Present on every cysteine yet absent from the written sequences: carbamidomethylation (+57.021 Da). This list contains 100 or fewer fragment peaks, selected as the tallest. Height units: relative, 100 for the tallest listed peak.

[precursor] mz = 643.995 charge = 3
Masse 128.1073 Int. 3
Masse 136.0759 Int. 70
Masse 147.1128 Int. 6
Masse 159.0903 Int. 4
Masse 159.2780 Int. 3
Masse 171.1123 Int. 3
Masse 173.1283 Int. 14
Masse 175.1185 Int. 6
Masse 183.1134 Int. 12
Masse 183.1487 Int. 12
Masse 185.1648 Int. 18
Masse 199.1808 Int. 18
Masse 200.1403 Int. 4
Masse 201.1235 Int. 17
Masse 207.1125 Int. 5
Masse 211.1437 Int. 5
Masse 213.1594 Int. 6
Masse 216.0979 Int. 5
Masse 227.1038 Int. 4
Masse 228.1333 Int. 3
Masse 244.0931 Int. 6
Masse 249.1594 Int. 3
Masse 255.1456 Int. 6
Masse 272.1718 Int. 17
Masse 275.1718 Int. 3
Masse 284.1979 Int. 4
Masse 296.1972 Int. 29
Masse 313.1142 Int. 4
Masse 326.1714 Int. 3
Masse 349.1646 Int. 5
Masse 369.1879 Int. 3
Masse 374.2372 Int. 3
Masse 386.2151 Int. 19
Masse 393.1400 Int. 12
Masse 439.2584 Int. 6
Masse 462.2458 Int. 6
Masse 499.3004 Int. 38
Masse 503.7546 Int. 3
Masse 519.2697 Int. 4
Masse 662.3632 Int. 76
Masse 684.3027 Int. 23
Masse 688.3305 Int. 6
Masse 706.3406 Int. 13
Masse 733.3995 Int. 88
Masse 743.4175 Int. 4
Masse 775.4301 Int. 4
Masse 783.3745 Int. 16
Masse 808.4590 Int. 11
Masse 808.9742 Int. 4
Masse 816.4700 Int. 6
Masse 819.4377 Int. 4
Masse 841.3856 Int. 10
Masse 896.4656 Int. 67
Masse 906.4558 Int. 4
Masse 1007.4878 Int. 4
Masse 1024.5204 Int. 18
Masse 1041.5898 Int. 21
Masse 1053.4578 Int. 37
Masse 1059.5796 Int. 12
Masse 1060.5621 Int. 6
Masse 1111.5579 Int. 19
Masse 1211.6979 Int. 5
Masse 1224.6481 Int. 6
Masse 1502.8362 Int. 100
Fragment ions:
mz,ion
733.3995,y6
662.3632,y5
136.0759,Imm-Y
896.4656,y7
499.3004,y4
386.2151,y3
1111.5579,y9
185.1648,a2
1024.5204,y8
272.1718,y2
201.1235,internal LS
173.1283,internal LS-CO
706.3406,b6
183.1134,internal LS-H2O
175.1185,y1
213.1594,b2
688.3305,b6-H2O
1224.6481,y10
244.0931,internal NE
255.1456,y2-NH3
216.0979,internal SQ
906.4558,b8
200.1403,internal LN-CO
1007.4878,y8-NH3
369.1879,y3-NH3
228.1333,internal LN
Assignment: IVNESYLSQYAYLNPR
Confidence: firm, 99%
PTMs: none
Molecular formula: C88H132N22O27
Bonds covered: 11 of 15
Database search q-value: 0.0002
Order not fixed by the main ion series: I1-V2, N3-Y6

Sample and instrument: Species listed for the study: Spodoptera frugiperda and Trichoplusia ni. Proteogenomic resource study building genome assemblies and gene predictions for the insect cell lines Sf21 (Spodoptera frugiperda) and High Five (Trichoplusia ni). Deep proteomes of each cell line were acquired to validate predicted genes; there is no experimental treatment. The sample: strain: High Five; material: cells; extract: tryptic peptides, high pH reversed-phase prefractionated; method: MaxQuant Andromeda peak list, HCD FTMS. Digestion enzyme: trypsin. Fragment peaks have been charge-reduced to 1+ wherever their charge could be determined.